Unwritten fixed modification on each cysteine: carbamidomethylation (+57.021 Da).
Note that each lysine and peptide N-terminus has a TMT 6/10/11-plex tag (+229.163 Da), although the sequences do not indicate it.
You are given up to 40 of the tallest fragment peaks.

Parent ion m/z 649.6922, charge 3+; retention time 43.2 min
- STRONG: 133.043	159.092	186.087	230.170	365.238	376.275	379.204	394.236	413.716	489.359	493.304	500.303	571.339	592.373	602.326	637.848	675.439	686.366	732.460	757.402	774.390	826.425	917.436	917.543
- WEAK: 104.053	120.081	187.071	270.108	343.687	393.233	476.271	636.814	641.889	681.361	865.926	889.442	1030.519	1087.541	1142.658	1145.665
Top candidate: NGVADACLGQGWLK
Assignment confidence: 0.99
Also possible: none
PTMs: only the fixed ones
Chemical formula: C80[13C]8H141N21[15N]2O24S
Theoretical neutral mass: 1946.0450 Da
Precursor mass error: +5.0 ppm
Intensity explained: 64%
Bond coverage: 11 of 13
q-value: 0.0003
Residues the ladder does not order: N1-V3
Labelled peaks: {"133.043": "imm(C(cam))", "159.092": "imm(W)", "186.087": "int. GQ", "187.071": "int. AD", "230.170": "cleaved tag", "376.275": "y1", "489.359": "y2", "500.303": "b3", "571.339": "b4", "675.439": "y3", "686.366": "b5", "732.460": "y4", "757.402": "b6", "889.442": "a7", "917.436": "b7", "917.543": "y6", "1030.519": "b8", "1087.541": "b9"}

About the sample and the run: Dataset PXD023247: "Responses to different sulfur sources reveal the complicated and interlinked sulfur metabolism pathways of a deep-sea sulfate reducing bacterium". Material from Oceanidesulfovibrio marinus was analysed. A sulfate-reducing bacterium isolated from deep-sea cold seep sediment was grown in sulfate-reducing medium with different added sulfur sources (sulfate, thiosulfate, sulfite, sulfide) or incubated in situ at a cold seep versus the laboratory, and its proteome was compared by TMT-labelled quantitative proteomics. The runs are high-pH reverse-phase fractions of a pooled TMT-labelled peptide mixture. Conditions of this sample: run type: fraction series; strain: CS1; material: cells. Digestion protease: trypsin. These are HCD spectra acquired on Q Exactive Plus.